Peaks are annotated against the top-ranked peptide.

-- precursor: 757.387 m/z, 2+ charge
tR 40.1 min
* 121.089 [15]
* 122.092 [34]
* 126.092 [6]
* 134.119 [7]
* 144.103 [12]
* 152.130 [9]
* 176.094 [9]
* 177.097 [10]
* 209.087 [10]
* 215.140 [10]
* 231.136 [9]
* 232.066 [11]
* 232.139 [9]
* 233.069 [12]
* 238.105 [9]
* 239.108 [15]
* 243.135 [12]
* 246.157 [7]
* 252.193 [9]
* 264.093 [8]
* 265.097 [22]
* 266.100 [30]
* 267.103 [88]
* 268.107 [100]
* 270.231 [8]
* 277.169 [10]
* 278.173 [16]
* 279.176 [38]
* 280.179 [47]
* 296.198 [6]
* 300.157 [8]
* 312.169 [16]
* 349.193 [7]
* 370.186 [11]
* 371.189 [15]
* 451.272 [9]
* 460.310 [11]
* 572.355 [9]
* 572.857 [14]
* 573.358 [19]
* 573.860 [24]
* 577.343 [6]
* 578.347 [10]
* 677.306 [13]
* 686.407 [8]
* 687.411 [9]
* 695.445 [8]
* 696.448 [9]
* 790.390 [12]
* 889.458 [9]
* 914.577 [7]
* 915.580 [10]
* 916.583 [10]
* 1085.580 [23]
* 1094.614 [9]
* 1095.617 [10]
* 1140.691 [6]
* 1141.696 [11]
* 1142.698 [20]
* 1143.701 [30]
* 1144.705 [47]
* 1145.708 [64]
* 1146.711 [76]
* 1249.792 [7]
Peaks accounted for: none made
Peptide: unknown
Precursor neutral mass: 1512.759 Da

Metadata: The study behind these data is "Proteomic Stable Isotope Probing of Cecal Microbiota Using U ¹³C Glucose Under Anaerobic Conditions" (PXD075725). Sample conditions: organism: mouse cecal microbiota; treatment: 100% U-13C glucose labelling; medium: deoxygenated M9 medium with 0.3 g/L sodium thioglycolate; setting: anaerobic incubation. Enzyme used for proteolysis: trypsin. Note that the data were acquired on Orbitrap Fusion Lumos with HCD fragmentation.